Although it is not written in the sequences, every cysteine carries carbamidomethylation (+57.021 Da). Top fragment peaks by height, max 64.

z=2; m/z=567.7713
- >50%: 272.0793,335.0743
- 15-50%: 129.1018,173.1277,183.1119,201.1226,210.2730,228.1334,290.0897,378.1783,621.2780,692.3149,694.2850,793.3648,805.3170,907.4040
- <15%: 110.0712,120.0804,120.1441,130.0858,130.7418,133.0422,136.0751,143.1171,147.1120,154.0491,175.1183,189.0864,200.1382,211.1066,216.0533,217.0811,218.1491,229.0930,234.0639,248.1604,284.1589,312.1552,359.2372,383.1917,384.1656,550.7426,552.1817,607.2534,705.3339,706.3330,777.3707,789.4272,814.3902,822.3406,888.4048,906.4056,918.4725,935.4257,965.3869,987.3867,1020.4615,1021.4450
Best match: LNNTAGWCAK
Assignment confidence: secure, 99%
Modifications: only the fixed ones
Chemical formula: C48H75N15O15S
Monoisotopic mass: 1133.5288 Da
Error: -0.6 ppm
Backbone bonds with an ion: 8 of 9
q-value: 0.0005
Residues the ladder does not order: G6-W7
Assigned peaks:
y1-H2O	129.1018
y1-NH3	130.0858
immonium C(cam)	133.0422
y1	147.1120
a2	200.1382
y2-NH3	201.1226
b2-NH3	211.1066
y2	218.1491
b2	228.1334
y3	378.1783
y5	621.2780
y6	692.3149
y7	793.3648
y8	907.4040
y9	1021.4450
Likely co-fragmented peptide: SLLQSSEDEK, charge 2, m/z 568.28; its peaks: y5 607.2534, y6 694.2850, y7 822.3406, y8 935.4257

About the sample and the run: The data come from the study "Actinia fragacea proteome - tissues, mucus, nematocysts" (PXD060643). The sample analysed here came from Actinia fragacea. Conditions of this sample: extract: SDT buffer protein extract, trypsin digest. Proteins were digested with trypsin. Measurements were performed with Q Exactive HF as the instrument.